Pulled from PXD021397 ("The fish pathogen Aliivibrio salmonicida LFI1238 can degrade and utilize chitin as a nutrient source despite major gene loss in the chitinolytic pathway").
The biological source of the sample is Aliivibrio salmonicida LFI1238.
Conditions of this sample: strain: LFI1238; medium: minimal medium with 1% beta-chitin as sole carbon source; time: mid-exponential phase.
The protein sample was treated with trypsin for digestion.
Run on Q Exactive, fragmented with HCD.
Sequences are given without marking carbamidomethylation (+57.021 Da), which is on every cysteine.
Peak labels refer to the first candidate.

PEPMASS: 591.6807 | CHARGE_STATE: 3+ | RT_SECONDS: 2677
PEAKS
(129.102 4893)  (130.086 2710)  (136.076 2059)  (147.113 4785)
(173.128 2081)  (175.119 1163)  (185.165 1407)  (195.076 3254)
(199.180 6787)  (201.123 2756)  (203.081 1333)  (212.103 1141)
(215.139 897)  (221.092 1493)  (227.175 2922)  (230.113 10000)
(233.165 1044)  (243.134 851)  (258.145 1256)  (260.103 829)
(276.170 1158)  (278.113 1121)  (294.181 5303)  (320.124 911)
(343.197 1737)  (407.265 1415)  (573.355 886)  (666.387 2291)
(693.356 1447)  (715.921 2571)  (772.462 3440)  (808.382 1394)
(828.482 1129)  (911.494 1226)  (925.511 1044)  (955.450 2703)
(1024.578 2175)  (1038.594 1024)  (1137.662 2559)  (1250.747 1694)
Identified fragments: 147.113 is y1 +K; 294.181 is y2 +F; 407.265 is y3 +L; 573.355 is y9²⁺; 666.387 is y11²⁺ +GE; 715.921 is y12²⁺ +V; 772.462 is y13²⁺ +L; 230.113 is b2 +TQ; 343.197 is b3 +L; 129.102 is y1-H2O; 130.086 is y1-NH3; 276.170 is y2-H2O; 212.103 is b2-H2O
First choice: TQLVGENRLELLLFK
Confidence in the match: 0.99
Modifications: none; Chemical formula: C81H137N21O23; Error: +0.4 ppm; Intensity explained: 47%; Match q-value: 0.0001; Protein match: Chemotaxis protein CheV (cheV, B6EQL0); Neutral mass: 1772.020 Da